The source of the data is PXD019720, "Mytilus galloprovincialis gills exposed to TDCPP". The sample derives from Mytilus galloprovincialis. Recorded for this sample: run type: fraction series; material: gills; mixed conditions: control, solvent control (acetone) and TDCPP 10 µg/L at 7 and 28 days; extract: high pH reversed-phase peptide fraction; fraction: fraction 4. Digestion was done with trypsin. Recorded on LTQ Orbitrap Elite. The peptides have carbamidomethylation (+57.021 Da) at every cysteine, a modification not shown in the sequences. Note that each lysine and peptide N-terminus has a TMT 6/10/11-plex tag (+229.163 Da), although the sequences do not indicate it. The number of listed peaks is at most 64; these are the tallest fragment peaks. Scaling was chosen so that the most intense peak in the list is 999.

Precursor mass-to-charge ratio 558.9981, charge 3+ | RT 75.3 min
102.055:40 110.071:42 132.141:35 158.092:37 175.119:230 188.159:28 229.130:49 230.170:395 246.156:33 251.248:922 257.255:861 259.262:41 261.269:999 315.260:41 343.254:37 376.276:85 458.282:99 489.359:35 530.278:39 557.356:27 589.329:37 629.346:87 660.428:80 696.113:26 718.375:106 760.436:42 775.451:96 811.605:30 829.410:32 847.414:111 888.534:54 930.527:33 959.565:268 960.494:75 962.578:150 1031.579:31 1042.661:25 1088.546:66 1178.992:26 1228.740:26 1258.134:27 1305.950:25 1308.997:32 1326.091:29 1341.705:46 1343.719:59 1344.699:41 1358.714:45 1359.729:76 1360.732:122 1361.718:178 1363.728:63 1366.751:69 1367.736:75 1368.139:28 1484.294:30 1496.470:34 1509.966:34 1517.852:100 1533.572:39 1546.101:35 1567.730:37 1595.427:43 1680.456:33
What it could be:
  KQLEEETLAR (strong)
PTMs: only the fixed ones
Molecular formula: C67[13C]8H129N17[15N]2O23
Precursor error: +0.4 ppm
Intensity explained: 18%
Cleavages seen: 7 of 9
Protein's organism: Mytilus galloprovincialis
Measured neutral mass: 1673.972 Da
Order not fixed by the main ion series: E6-L8
Peak identities: 175.119 = y1 | 246.156 = y2 | 589.329 = y5 | 718.375 = y6 | 847.414 = y7 | 960.494 = y8 | 1088.546 = y9 | 158.092 = y1-NH3 | 229.130 = y2-NH3 | 829.410 = y7-H2O | 102.055 = immonium E | 230.170 = whole tag